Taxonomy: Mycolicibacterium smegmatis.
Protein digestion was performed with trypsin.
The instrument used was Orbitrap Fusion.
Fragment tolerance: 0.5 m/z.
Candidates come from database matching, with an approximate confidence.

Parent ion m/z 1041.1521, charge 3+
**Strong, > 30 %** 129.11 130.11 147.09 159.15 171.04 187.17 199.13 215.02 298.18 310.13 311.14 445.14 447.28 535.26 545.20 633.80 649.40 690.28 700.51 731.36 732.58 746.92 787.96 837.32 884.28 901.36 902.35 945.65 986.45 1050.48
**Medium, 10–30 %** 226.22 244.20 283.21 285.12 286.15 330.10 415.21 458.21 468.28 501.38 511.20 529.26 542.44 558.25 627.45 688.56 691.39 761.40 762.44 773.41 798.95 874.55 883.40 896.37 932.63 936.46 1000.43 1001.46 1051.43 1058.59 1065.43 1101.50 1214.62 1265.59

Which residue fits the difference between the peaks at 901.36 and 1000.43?
With a residue mass of 99.07, valine (V) matches the gap of 99.07.

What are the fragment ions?
m/z 129.11: y1-H2O
m/z 147.09: y1
m/z 159.15: imm. W
m/z 310.13: y2
m/z 447.28: y3
m/z 545.20: b4
m/z 558.25: y4-H2O
m/z 690.28: y5
m/z 731.36: b6
m/z 837.32: y6
m/z 883.40: b8-H2O
m/z 901.36: b8
m/z 936.46: y7
m/z 1000.43: b9
m/z 1050.48: y8
m/z 1051.43: y8 13C
m/z 1101.50: b10
m/z 1214.62: b11
m/z 1265.59: y11

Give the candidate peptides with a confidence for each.
WDKDADGIVTLTLDDPTGSANVM(ox)NEHYK
Conf.: 99%
Could also be: -

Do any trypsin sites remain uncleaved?
The chain stayed uncut after K3, which makes 1.

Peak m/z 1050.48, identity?
The ion observed at m/z 1050.48 is y8. It represents the last 8 residues (NVMNEHYK), charge 1+.

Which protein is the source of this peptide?
3-hydroxyacyl-CoA dehydrogenase (MSMEG_5720, A0R465), residues 8 to 35.